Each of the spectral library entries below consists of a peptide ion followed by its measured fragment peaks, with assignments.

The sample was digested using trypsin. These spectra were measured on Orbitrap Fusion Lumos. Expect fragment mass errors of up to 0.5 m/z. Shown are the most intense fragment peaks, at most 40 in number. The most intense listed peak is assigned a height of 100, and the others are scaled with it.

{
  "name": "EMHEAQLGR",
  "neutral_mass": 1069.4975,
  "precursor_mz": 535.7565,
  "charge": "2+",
  "peak_list": [[405.74, 100, "y7^2"], [673.33, 89, "y6"], [544.34, 77, "y5"], [110.13, 55, "imm. H"], [526.83, 42, "p-H2O^2"], [810.37, 36, "y7"], [380.13, 27, "b3-H2O"], [509.17, 20, "b4-H2O"], [473.28, 15, "y4"], [185.06, 14], [175.12, 13, "y1"], [398.10, 13, "b3"], [233.20, 13, "a2"], [387.67, 12], [517.92, 12], [700.28, 11], [267.19, 11], [655.24, 10, "y6-H2O"], [167.21, 9], [232.07, 9, "y2"], [249.05, 7], [242.34, 7], [239.14, 6], [829.39, 6], [345.25, 6, "y3"], [215.16, 6, "y2-NH3"], [328.24, 6], [131.00, 6], [481.02, 5], [708.18, 5, "b6-H2O"], [269.14, 5], [136.16, 5], [471.17, 5, "y8^2"], [406.55, 5], [410.84, 4], [579.22, 4], [456.33, 4, "y4-NH3"], [311.15, 4], [354.21, 4], [352.24, 4]]
}
Probability correct: 0.99

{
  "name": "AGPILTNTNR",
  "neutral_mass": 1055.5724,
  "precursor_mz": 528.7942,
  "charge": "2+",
  "peak_list": [[718.27, 100, "y6"], [605.34, 67, "y5"], [183.10, 61], [464.75, 37, "y8^2"], [831.44, 29, "y7"], [311.26, 25, "a4"], [129.10, 14, "b2"], [211.19, 13], [504.16, 12, "y4"], [339.08, 11, "b4"], [827.39, 11], [226.15, 10, "b3"], [701.35, 10, "y6-NH3"], [268.16, 10], [520.10, 9, "p-H2O^2"], [719.16, 8, "y6 isotope"], [555.55, 8], [620.33, 7], [424.45, 7], [220.98, 7], [407.21, 7], [175.22, 6, "y1"], [609.76, 6], [324.28, 6], [240.27, 5], [195.83, 5], [136.15, 5], [267.04, 5], [355.96, 5], [552.72, 5], [455.67, 4], [381.19, 4], [699.79, 4], [852.28, 4], [379.15, 4], [539.69, 4], [554.19, 4], [312.14, 4], [588.27, 4, "y5-NH3"], [526.64, 4]]
}
Probability correct: 0.99